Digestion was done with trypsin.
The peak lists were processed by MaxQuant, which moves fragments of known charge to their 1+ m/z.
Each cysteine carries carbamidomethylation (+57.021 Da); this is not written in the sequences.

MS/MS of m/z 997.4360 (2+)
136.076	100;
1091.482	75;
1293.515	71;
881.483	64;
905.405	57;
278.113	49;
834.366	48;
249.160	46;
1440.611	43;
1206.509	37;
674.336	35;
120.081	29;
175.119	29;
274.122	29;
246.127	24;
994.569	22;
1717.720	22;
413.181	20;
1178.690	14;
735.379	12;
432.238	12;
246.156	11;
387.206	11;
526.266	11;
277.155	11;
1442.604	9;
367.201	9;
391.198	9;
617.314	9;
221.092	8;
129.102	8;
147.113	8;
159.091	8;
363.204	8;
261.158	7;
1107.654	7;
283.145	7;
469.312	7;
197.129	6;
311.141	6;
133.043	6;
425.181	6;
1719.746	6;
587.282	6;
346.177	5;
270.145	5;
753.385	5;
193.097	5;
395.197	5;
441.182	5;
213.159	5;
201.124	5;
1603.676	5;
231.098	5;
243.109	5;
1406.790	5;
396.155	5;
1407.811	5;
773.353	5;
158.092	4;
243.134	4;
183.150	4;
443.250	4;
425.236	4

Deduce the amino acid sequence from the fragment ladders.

Precursor record: m/z 997.4360 | charge 2+ | neutral mass 1992.857 Da.

The y series is read from the C-terminus and starts from water plus a proton (19.018):
y1 175.119: +156.101 = R
y2 246.156: +71.037 = A
y3 432.238: +186.082 = W
y5 617.314: +185.076 = tentatively A + N, or G + Q, order unknown
y6 674.336: +57.022 = G
y7 834.366: +160.030 = C(+57.02)
y8 905.405: +71.039 = A
y9 1091.482: +186.077 = W
y10 1206.509: +115.027 = D
y12 1440.611: +234.102 = tentatively A + Y, or F + S, or H + P, order unknown
y13 1603.676: +163.065 = Y
y? 1717.720: +114.044 = tentatively N, or G + G
What is left from the last y ion to MH+: 276.14 = tentatively L/I + Y, order unknown

From a start of one proton (1.007), the b ions read from the N-terminal end:
b2 277.155: +276.148 = tentatively L/I + Y, order unknown
b? 391.198: +114.043 = tentatively N, or G + G

Reading, N- to C-terminus: [gap 276.148][gap 114.043]Y[gap 234.102]DWACG[gap 185.076]WAR (unresolved stretches are given as masses).

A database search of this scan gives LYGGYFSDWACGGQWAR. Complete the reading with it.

Gap 276.148 -> LY (276.147)
Gap 114.043 -> GG (114.043)
Gap 234.102 -> FS (234.100)
Gap 185.076 -> GQ (185.080)
Calculated mass 1992.858 Da; observed 1992.857 Da.

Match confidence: high
Fragment annotation:
Y immonium	136.076
y9	1091.482
y8	905.405
int. YGG	278.113
y7	834.366
a2	249.160
y12	1440.611
y10	1206.509
y6	674.336
F immonium	120.081
y1	175.119
y15	1717.720
y3	432.238
y2	246.156
b2	277.155
b4	391.198
y5	617.314
int. YG	221.092
W immonium	159.091
a4	363.204
int. YF-28	283.145
int. YF	311.141
C(cam) immonium	133.043
int. GGYF	425.181
int. YG-28	193.097
y13	1603.676
int. GGQ	243.109
y1-17	158.092